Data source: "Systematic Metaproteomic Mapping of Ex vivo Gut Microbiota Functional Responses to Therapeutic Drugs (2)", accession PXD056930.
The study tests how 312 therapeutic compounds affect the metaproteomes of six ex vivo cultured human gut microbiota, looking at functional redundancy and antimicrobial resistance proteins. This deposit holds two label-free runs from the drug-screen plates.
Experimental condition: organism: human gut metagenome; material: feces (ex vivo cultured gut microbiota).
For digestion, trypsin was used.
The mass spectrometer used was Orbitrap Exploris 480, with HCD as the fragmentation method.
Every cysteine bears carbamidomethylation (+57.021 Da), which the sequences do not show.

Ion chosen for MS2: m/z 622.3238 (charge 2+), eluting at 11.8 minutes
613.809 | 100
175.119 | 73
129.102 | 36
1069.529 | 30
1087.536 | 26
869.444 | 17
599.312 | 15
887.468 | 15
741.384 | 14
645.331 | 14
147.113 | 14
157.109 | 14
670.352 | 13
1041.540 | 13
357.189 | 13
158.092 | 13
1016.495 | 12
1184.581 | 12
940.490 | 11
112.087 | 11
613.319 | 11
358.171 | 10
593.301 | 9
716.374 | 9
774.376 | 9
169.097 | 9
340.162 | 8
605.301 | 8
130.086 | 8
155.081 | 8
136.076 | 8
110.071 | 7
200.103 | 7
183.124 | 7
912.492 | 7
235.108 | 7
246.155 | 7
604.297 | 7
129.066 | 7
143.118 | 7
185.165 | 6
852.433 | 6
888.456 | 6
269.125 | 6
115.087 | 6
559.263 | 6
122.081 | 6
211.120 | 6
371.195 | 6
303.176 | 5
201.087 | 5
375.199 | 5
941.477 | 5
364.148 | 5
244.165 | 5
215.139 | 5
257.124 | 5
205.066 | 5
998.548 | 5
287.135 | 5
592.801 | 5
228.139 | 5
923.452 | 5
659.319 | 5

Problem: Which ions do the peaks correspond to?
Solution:
m/z 175.119: y1
m/z 375.199: y3
m/z 645.331: y6
m/z 774.376: y7
m/z 887.468: y8
m/z 1016.495: y9
m/z 1087.536: y10
m/z 357.189: b3
m/z 599.312: b5
m/z 670.352: b6
m/z 741.384: b7
m/z 371.195: b7²⁺
m/z 869.444: b8
m/z 940.490: b9
m/z 1069.529: b10
m/z 157.109: y1-H2O
m/z 158.092: y1-NH3
m/z 287.135: y2-NH3
m/z 358.171: y3-NH3
m/z 211.120: b2-NH3
m/z 340.162: b3-NH3
m/z 852.433: b8-NH3
m/z 923.452: b9-NH3
m/z 912.492: a9
m/z 613.319: parent-H2O²⁺
m/z 613.809: parent-NH3²⁺
m/z 200.103: int(AQ)
m/z 201.087: int(AE)
m/z 112.087: imm(R-NH3)

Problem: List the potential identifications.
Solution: RAELEAAQAER (almost certain, 99%)

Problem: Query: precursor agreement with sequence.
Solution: m/z calculated: 622.3231. Resulting error: +1.1 ppm.

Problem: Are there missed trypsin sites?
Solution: n = 1; after R1.

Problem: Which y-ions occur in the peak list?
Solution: y1, y3, y6, y7, y8, y9 and y10.

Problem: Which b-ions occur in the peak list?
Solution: b3, b5, b6, b7, b8, b9 and b10.